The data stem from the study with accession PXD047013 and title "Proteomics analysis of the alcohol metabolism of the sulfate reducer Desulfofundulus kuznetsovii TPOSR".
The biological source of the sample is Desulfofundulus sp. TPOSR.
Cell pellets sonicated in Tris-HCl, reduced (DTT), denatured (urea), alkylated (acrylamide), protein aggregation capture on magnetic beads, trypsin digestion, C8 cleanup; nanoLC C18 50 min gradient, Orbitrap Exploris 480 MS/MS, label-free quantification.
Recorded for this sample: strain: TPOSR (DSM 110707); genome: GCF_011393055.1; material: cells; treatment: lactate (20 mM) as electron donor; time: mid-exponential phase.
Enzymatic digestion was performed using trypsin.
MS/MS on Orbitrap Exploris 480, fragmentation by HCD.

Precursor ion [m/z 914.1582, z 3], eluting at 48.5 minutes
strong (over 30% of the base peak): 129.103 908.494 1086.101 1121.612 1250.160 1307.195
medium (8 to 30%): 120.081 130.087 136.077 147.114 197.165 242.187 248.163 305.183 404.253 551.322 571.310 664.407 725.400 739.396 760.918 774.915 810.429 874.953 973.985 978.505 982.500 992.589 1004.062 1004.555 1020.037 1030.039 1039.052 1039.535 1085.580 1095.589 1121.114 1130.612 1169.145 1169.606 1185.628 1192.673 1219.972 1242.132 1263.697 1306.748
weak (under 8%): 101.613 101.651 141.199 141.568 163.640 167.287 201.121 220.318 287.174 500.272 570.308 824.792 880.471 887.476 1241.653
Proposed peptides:
- KIEEAYNFVRNLAAEGGTILFVGTK (0.90)
Modifications: none; Matched intensity: 71%; Backbone bonds with an ion: 16 of 24; Source protein: Small ribosomal subunit protein uS2 (rpsB, A0A1M6B2R9); Protein positions: 49-73; Measured neutral mass: 2739.453 Da; Residues the ladder does not order: K1-I2, N7-L12, G16-T18
Fragment matches:
129.103  y1-H2O
1250.160  y23(2+)
1121.612  y11
908.494  prec-NH3(3+)
305.183  y3
774.915  b13(2+)
1085.580  y20(2+)
982.500  b18(2+)
1185.628  y22(2+)
404.253  y4
874.953  b15(2+)
992.589  y10
739.396  b12(2+)
1121.114  y21(2+)
120.081  F immonium
664.407  y6
1192.673  y12
551.322  y5
1095.589  b20(2+)
571.310  b5
1004.555  y19(2+) M+1
1030.039  b19-H2O(2+)
810.429  b14(2+)
1263.697  y13
242.187  b2
147.114  y1
1039.052  b19(2+)
248.163  y2
136.077  Y immonium
973.985  b18-NH3(2+)
1004.062  y19(2+)
130.087  y1-NH3
1241.653  y23-NH3(2+)
500.272  b4
287.174  y3-H2O